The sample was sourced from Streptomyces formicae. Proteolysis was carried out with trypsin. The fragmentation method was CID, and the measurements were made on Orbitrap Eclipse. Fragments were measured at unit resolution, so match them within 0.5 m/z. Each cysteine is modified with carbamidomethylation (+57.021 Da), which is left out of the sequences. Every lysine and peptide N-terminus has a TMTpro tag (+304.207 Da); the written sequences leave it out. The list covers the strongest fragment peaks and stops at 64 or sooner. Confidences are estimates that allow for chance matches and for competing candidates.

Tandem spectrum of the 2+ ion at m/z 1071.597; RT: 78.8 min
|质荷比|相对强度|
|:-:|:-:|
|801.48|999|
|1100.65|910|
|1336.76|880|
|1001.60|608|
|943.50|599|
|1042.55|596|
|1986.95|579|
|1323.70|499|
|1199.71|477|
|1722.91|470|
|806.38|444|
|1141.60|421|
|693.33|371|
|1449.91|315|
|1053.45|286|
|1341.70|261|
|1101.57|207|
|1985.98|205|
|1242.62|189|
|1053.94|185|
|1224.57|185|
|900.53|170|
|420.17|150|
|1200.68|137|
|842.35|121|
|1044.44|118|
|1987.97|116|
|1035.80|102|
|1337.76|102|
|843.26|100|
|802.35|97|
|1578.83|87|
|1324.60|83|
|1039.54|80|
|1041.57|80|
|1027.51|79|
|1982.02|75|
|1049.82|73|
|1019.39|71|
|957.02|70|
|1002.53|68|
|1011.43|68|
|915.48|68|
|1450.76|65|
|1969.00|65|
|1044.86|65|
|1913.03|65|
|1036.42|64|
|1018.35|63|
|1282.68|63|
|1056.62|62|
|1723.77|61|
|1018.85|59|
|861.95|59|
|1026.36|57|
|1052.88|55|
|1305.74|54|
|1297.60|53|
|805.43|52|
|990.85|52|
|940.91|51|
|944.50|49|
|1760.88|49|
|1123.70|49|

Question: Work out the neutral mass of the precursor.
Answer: Neutral mass = 2 × (m/z − 1.00728) = 2141.179 Da.

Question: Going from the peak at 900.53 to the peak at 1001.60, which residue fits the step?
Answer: Observed 101.07, residue mass 101.05, matched to threonine (T).

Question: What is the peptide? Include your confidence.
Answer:
  DGSEIHVVTVPVLYGPR - secure

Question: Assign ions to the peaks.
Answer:
y7	801.48
y10	1100.65
y12	1336.76
y9	1001.60
b6	943.50
b7	1042.55
b10-H2O	1323.70
y11	1199.71
y16	1722.91
b5	806.38
b8	1141.60
b4	693.33
y13	1449.91
b10	1341.70
y10 13C	1101.57
b9	1242.62
b9-H2O	1224.57
y8	900.53
b1	420.17
y11 13C	1200.68
y12 13C	1337.76
y7 13C	802.35
y14	1578.83
b10-H2O 13C	1324.60
y9 13C	1002.53
a6	915.48
y13 13C	1450.76
y16 13C	1723.77
y16^2	861.95
b6 13C	944.50
b8-H2O	1123.70

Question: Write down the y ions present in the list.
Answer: y7, y8, y9, y10, y11, y12, y13, y14 and y16.

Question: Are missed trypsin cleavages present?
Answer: Zero.

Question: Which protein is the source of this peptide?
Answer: LysM domain-containing protein (KY5_7199c, A0A291QL12), residues 85 to 101.